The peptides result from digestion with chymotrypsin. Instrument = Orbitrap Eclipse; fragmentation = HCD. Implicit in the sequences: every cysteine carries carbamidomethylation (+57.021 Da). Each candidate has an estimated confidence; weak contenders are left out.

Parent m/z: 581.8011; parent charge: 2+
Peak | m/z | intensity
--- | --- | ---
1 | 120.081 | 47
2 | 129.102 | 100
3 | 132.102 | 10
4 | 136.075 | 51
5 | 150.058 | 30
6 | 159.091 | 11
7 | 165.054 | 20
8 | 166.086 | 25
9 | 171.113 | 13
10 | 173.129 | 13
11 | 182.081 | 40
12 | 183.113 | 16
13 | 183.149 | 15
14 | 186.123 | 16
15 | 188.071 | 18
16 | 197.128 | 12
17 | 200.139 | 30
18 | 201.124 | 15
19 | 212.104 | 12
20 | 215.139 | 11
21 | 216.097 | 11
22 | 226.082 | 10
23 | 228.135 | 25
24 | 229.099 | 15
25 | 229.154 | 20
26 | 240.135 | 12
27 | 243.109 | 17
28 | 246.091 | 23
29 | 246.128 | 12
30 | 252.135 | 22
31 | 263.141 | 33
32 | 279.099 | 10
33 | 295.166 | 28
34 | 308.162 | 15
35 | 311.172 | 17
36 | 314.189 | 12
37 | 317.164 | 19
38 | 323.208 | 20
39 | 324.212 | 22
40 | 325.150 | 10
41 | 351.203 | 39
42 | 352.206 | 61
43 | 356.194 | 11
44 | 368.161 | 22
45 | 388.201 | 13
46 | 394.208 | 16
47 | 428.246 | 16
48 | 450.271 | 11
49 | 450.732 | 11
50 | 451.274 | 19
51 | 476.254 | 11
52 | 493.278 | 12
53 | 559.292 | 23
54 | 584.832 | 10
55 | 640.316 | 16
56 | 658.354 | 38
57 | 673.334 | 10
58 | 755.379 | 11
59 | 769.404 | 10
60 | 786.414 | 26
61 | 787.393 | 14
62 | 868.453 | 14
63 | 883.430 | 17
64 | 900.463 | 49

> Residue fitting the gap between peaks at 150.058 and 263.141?
The distance between the peaks is 113.083, which fits the residue mass of leucine or isoleucine (L/I), 113.084.

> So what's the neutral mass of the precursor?
(m/z − 1.00728) × 2 = 1161.588 Da.

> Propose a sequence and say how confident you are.
LGKEMVQNLM
Probability correct: 99%
Close rivals: -

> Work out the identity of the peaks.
[(150.058, "y_1 +M"), (263.141, "y_2 +L"), (171.113, "b_2 +LG"), (428.246, "b_4 +KE"), (559.292, "b_5 +M"), (658.354, "b_6 +V"), (786.414, "b_7 +Q"), (900.463, "b_8 +N"), (450.732, "b_8^2+"), (769.404, "b_7-NH3"), (883.430, "b_8-NH3")]

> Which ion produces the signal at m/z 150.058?
m/z 150.058 is labelled y_1, which refers to the last residue (M), charge 1+.